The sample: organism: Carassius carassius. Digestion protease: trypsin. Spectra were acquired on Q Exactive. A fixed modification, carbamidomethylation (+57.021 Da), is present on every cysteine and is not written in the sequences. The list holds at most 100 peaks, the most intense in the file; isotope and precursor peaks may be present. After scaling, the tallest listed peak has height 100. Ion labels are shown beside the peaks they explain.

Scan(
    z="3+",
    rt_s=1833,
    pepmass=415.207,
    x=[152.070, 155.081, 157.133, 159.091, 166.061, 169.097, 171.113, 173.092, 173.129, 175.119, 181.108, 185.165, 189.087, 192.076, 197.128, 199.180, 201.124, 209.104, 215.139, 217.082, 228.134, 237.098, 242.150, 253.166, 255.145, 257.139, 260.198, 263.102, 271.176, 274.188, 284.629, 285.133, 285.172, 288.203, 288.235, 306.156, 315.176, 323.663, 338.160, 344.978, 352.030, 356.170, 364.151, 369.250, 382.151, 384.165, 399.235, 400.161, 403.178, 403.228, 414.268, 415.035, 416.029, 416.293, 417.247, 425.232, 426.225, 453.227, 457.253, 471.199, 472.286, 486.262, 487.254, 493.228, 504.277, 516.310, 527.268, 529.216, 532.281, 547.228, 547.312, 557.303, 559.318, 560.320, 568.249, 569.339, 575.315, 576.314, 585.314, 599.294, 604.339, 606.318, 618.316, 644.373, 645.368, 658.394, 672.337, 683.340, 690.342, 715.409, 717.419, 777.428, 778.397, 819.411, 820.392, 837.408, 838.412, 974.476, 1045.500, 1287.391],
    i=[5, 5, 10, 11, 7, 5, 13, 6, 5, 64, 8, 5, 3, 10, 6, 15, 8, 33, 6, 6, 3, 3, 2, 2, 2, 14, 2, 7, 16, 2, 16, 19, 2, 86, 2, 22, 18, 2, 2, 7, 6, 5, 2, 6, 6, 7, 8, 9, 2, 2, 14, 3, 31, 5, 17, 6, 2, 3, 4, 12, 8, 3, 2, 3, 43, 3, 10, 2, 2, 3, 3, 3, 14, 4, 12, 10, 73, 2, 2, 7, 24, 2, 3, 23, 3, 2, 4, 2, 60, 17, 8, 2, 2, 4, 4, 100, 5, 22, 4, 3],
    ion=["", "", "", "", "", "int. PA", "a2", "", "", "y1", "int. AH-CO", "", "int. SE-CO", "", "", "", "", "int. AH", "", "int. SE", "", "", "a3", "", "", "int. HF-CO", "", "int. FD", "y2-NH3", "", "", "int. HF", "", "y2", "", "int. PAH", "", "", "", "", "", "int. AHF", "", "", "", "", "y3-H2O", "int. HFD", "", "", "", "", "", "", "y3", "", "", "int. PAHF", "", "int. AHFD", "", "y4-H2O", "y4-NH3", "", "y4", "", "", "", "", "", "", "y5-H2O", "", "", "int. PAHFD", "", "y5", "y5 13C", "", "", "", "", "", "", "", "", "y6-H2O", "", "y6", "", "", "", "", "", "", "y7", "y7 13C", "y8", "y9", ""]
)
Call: TPAHFDASELR (99%)
PTMs: none
Chemical formula: C54H82N16O18
Matched intensity: 62%
Neutral mass: 1242.599 Da